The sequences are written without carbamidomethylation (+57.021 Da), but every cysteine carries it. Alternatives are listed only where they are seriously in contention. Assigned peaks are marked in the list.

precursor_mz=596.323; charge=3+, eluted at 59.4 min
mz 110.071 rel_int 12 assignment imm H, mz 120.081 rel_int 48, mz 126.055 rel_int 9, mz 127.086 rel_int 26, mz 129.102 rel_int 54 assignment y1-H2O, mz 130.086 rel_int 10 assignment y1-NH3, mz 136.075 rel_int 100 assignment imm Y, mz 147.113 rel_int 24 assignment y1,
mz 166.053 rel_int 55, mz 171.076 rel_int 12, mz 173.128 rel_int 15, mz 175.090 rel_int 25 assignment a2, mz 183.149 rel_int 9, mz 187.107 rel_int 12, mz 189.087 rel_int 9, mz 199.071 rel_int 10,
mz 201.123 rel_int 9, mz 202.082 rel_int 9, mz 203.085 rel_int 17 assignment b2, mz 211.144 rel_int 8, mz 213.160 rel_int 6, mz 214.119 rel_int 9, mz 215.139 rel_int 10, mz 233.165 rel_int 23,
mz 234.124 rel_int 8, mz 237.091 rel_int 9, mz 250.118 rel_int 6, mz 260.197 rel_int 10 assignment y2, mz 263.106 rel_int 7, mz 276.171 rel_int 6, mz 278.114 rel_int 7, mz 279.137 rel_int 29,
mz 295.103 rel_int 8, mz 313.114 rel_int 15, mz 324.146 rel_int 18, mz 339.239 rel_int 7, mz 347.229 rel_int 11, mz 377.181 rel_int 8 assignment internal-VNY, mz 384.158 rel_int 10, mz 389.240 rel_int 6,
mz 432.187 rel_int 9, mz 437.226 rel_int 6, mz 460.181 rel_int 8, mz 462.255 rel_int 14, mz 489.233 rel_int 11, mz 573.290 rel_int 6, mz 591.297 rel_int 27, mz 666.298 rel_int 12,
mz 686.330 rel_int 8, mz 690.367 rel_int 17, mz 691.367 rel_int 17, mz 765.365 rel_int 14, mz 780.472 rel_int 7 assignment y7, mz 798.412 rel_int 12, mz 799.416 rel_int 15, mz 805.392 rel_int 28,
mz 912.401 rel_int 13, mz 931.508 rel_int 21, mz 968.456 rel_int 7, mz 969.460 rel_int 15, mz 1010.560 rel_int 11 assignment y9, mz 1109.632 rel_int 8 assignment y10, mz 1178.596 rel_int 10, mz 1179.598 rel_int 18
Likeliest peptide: AMVNYVVTEHGIVNLK [0.90]
Molecular formula: C80H131N21O23S; Intensity explained: 29%; Backbone bonds with an ion: 6 of 15; Measured neutral mass: 1785.947 Da; Order not fixed by the main ion series: A1-M2, V3-V6, T8-E9, H10-N14

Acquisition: Protein cleavage by trypsin. Instrument: Orbitrap Exploris 480, HCD.